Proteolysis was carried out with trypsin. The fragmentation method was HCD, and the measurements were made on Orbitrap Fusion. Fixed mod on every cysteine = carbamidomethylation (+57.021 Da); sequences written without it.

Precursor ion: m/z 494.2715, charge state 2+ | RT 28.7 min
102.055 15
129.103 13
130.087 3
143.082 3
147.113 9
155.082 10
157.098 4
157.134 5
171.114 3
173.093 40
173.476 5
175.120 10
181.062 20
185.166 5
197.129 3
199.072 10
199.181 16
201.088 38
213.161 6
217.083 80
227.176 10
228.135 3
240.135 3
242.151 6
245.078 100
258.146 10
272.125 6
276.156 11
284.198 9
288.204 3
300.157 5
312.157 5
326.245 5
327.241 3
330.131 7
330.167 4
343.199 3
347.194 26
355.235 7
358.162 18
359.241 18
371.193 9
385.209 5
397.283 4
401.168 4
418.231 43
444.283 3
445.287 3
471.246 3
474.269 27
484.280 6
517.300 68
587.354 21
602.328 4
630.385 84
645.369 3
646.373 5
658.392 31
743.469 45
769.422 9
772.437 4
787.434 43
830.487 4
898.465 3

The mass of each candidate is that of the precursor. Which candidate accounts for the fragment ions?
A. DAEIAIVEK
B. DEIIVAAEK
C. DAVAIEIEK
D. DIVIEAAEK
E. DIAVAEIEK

Answer B: DEIIVAAEK.

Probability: 0.99
Ion assignments:
- 245.078: b2+
- 630.385: y6+
- 217.083: a2+
- 517.300: y5+
- 743.469: y7+
- 418.231: y4+
- 173.093: internal AE-CO
- 201.088: internal AE
- 347.194: y3+
- 358.162: b3+
- 199.181: internal II-CO
- 102.055: imm E
- 129.103: y1-H2O+
- 276.156: y2+
- 258.146: y2-H2O+
- 227.176: internal II
- 371.193: internal VAAE
- 147.113: y1+
- 284.198: internal IVA
- 355.235: internal IVAA
- 242.151: internal VAA
- 213.161: internal IV
- 272.125: internal AAE
- 326.245: internal IIV
- 185.166: internal IV-CO
- 330.167: a3+
- 397.283: internal IIVA
- 171.114: internal VA
- 143.082: internal AA
- 130.087: y1-NH3+
- 471.246: b4+